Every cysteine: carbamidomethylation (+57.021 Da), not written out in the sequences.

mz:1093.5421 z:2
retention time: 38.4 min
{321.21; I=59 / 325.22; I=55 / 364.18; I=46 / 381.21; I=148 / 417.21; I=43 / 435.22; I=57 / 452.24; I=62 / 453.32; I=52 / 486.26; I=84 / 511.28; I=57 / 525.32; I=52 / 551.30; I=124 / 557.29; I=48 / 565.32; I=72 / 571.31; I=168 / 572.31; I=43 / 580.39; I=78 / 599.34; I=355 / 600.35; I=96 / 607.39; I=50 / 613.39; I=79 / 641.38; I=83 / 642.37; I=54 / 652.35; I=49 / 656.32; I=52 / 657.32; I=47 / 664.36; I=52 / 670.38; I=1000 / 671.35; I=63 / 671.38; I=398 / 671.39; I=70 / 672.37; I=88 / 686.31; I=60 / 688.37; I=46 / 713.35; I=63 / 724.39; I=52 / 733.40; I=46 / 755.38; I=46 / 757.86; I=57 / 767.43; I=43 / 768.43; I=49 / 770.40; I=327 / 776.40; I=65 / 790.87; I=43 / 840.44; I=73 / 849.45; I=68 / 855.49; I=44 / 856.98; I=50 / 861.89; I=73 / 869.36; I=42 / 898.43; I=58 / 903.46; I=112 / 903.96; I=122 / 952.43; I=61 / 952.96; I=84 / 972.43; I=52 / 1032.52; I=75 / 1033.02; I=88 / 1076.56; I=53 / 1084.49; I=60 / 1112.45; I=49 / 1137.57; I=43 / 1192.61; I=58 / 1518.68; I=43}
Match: VAM(ox)PALAPPEVVM(ox)DPALAAQY
Reliability: 90%
Not ruled out: n/a
PTMs: oxidation on M3 and oxidation on M13; Chemical formula: C98H156N22O30S2; Explained intensity: 39%; Cleavages seen: 8 of 20; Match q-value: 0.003; Source protein: GTP-binding nuclear protein Ran (RAN, P62826); Position in protein: 177-197; Protein's organism: Homo sapiens; Measured neutral mass: 2185.070 Da
Peak identities: 364.18 y3-NH3, 381.21 y3, 435.22 y4-NH3, 452.24 y4, 486.26 b5, 565.32 y5, 571.31 a6, 599.34 b6, 600.35 b6+i, 652.35 b7-H2O, 670.38 b7, 671.35 b7+i, 733.40 y7, 767.43 b8, 1076.56 y10-H2O

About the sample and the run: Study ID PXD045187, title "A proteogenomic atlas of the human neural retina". Organism(s): Homo sapiens. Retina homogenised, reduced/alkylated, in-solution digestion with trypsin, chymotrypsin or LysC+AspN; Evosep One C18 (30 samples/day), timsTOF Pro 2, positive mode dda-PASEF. Conditions of this sample: material: neural retina; clinical group: healthy (no visual impairment). Proteins were cut into peptides with chymotrypsin. Instrument = timsTOF Pro 2. MS2 resolution: low (0.5 m/z tolerance).